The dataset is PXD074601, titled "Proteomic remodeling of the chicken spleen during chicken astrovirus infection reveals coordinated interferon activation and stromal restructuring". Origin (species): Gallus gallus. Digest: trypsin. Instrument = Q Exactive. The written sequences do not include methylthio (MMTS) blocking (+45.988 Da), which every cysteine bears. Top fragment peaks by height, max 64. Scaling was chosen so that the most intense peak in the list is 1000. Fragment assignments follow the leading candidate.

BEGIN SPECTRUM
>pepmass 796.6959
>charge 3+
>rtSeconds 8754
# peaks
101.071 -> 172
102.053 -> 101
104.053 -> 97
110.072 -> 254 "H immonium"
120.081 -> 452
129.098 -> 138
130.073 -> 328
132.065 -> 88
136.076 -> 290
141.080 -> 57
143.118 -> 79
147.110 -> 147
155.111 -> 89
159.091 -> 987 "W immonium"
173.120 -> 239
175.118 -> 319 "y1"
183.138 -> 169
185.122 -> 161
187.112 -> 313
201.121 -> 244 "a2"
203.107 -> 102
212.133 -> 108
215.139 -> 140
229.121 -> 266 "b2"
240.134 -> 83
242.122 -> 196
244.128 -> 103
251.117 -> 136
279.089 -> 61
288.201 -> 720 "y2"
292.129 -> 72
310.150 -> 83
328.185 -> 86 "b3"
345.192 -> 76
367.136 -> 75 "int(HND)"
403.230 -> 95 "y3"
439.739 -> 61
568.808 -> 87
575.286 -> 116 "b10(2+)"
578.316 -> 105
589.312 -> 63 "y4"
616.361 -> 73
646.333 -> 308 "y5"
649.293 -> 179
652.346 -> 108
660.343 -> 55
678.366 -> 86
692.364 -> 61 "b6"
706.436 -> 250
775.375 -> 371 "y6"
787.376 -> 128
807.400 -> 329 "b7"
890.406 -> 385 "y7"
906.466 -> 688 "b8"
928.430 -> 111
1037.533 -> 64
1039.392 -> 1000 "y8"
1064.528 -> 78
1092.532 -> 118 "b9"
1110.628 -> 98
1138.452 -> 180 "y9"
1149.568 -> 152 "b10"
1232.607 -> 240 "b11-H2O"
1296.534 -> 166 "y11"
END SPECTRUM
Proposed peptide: VEVLHNDVWGTVCDEGWDLR (confidence 0.99)
PTMs: only the fixed ones | Molecular formula: C104H154N28O33S2 | Mass error: -0.7 ppm | Share of listed intensity explained: 56% | Bond coverage: 16 of 19 | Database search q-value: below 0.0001